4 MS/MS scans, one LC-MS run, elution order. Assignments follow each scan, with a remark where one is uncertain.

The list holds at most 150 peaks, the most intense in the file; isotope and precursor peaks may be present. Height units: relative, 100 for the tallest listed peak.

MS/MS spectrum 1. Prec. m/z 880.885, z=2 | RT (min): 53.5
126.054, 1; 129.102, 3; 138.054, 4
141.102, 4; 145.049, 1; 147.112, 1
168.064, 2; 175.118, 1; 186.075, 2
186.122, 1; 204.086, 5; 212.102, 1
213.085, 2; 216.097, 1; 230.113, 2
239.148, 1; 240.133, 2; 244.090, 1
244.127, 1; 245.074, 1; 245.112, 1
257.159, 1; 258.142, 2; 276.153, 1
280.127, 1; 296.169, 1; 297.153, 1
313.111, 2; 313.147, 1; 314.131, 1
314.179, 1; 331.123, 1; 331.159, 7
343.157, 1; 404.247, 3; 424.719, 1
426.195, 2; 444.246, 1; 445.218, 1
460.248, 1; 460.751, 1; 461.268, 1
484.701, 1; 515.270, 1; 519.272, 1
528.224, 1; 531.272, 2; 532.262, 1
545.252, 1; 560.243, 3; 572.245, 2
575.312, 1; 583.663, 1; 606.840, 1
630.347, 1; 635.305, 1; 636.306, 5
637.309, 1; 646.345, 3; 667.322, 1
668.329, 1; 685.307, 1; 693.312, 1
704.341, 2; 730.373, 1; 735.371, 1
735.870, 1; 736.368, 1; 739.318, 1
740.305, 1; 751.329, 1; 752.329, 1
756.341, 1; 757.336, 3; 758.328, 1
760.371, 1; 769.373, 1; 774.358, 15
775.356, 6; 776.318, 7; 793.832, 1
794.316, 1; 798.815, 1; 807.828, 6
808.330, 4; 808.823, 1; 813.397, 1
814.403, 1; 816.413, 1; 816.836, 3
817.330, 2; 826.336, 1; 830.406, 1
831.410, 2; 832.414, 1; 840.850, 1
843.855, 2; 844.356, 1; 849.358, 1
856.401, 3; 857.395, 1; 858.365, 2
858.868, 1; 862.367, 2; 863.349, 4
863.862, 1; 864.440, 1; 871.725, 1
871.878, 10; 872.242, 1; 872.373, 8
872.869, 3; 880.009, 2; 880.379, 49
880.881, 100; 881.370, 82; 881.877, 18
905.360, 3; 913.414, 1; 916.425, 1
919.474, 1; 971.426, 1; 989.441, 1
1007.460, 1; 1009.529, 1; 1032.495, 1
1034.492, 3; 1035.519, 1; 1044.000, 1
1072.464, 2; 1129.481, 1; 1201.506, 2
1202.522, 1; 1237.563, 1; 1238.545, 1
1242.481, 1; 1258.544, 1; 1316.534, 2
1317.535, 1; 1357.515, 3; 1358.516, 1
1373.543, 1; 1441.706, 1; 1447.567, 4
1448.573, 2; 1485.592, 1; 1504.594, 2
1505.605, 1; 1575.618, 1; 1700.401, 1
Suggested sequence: K[Carbamidomethyl]QMDETDSSYDKEK - 70% / [Carbamidomethyl]-KQMDETDSSYDKEK - 10% / other - 20%
Ion assignments for the first candidate:
ion	m/z
y1	147.112
y2	276.153
y3	404.247
y4	519.272
y6	769.373
y7	856.401
y8	971.426
y9	1072.464
y10	1201.506
y11	1316.534
y12	1447.567
y13	1575.618
b2	314.179
b3	445.218
b4	560.243
b7	905.360
b10	1242.481
b11	1357.515
b12	1485.592
b13 2+	807.828
y1-H2O	129.102
y2-H2O	258.142
y9-NH3 2+	528.224
b2-H2O	296.169
b2-NH3	297.153
b13-H2O 2+	798.815
parent-H2O 2+	871.878
parent 2+	880.881
b13 2+ isotope	808.330
parent-H2O 2+ isotope	872.373
parent-H2O 2+ 2nd isotope	872.869
y11 isotope	1317.535
b11 isotope	1358.516
y12 isotope	1448.573

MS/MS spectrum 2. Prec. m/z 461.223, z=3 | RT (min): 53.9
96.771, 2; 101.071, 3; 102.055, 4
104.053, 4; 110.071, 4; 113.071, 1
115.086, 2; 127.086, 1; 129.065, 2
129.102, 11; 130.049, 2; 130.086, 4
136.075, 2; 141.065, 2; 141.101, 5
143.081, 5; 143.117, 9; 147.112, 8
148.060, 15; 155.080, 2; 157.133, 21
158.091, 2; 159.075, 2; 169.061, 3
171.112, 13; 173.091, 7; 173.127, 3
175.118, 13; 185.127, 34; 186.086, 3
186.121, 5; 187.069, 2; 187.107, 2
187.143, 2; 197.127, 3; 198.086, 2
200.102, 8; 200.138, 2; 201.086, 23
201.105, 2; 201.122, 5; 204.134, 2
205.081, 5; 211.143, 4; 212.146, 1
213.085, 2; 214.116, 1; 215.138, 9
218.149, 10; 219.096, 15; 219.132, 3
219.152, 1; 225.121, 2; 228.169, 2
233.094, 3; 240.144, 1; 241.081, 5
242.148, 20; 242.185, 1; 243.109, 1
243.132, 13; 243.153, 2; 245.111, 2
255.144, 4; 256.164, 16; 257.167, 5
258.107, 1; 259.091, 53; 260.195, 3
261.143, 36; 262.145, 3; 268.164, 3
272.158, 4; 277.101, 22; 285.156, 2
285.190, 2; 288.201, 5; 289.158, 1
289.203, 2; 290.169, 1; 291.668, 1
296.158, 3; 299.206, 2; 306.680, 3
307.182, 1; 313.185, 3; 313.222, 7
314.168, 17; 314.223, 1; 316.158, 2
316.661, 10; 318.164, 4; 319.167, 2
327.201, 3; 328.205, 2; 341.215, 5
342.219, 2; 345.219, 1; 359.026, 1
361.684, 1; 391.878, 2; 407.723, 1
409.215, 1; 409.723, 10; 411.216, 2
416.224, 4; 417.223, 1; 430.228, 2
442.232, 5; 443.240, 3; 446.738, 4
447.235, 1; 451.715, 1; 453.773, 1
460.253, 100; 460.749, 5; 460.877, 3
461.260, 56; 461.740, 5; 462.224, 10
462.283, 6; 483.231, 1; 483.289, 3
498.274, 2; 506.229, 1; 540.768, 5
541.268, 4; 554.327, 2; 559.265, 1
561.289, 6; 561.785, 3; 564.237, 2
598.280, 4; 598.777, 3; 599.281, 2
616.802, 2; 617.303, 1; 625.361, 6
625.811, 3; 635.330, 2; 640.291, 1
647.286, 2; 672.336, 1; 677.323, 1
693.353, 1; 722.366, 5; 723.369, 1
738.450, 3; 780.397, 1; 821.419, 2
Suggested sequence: ANN[Deamidated]GMAVSHSHVR selected as M+1 - 85% / other - 15%
Elemental formula: C55H89N21O19S | Share of listed intensity explained: 8% | Residues whose order the peaks leave open: A1-N2, G4-M5, S10-V12
Ion assignments:
ion	m/z
y1	175.118
y4	498.274
y5	635.330
y5 2+	318.164
y6	722.366
y6 2+	361.684
y7	821.419
y7 2+	411.216
y8 2+	446.738
y10 2+	540.768
y11 2+	598.280
b2	186.086
b2-NH3	169.061
a2	158.091
Imm-M	104.053
Imm-H	110.071
y10 2+ isotope	541.268
y11 2+ isotope	598.777
y11 2+ 2nd isotope	599.281
y6 isotope	723.369

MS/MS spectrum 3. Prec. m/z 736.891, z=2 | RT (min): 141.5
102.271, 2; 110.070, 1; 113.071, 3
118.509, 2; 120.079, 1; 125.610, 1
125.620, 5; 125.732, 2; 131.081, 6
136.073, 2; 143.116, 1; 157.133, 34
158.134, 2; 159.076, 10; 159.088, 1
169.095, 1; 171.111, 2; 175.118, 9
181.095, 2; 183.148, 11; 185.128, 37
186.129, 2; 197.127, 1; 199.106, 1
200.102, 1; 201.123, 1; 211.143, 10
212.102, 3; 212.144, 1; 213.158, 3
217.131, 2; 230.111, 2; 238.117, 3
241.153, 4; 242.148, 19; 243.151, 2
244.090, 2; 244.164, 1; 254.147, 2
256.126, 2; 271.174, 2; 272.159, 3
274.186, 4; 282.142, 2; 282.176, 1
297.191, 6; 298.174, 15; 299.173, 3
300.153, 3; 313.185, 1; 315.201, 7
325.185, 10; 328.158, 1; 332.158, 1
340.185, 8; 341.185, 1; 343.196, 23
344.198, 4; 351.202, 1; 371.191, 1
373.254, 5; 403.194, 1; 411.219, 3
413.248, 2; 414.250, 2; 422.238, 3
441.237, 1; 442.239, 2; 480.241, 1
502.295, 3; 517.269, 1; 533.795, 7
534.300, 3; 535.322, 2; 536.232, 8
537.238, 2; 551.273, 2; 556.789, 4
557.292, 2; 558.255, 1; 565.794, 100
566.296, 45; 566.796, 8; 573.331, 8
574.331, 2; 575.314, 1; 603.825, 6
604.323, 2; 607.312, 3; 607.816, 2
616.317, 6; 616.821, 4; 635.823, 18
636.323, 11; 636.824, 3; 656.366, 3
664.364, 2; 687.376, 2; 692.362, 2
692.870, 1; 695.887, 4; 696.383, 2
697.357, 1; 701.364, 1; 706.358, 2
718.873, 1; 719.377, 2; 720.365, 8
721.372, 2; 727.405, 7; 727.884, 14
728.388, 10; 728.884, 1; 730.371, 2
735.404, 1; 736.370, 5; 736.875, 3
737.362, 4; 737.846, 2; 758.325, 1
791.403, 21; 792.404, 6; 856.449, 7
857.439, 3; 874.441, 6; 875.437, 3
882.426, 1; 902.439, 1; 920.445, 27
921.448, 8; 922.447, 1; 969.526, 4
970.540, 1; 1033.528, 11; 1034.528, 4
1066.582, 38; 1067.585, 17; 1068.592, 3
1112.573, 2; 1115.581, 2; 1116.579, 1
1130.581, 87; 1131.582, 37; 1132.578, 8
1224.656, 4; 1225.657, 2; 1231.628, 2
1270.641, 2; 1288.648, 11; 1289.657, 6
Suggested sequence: unidentified

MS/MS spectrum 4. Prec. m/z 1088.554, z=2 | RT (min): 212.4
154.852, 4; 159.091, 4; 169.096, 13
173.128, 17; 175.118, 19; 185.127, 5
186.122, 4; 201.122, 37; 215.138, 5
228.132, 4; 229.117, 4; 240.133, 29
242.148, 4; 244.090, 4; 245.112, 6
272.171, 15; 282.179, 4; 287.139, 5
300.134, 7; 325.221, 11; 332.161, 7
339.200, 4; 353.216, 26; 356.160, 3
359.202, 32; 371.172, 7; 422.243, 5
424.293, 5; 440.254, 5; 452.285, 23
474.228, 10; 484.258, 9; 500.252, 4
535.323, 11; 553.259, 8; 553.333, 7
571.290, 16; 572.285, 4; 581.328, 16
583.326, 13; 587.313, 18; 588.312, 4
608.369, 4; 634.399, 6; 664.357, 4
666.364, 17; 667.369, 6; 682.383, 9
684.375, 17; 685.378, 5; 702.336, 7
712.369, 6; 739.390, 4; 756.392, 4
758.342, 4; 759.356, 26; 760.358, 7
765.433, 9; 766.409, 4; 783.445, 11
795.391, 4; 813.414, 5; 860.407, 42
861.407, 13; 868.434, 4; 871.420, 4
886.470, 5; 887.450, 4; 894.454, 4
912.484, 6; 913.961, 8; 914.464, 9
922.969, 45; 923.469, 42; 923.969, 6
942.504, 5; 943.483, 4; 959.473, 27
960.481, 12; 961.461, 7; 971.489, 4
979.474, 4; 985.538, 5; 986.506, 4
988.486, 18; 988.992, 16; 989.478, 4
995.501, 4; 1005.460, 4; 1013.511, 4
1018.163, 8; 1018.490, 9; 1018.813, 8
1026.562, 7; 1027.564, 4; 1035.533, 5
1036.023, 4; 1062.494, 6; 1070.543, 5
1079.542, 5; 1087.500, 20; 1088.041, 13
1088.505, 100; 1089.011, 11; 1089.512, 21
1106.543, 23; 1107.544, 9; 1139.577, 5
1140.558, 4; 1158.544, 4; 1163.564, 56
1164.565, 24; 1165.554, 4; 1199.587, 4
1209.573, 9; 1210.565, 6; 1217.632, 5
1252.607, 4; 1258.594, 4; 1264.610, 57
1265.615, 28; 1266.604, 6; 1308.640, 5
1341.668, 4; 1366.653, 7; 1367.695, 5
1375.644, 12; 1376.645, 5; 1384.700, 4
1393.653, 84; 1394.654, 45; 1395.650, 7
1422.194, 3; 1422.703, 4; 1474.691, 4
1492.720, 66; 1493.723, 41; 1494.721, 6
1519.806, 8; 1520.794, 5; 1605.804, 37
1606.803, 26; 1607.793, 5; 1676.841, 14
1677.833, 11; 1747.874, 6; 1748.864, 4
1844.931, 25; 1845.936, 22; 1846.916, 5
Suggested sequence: unidentified

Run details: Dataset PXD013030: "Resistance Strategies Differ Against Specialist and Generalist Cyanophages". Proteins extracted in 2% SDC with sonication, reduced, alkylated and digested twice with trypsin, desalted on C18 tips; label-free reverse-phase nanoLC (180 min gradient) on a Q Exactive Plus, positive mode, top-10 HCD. Experimental condition: organism: Synechococcus; treatment: cyanophage infection. The peptides result from digestion with trypsin. Frag. method: HCD.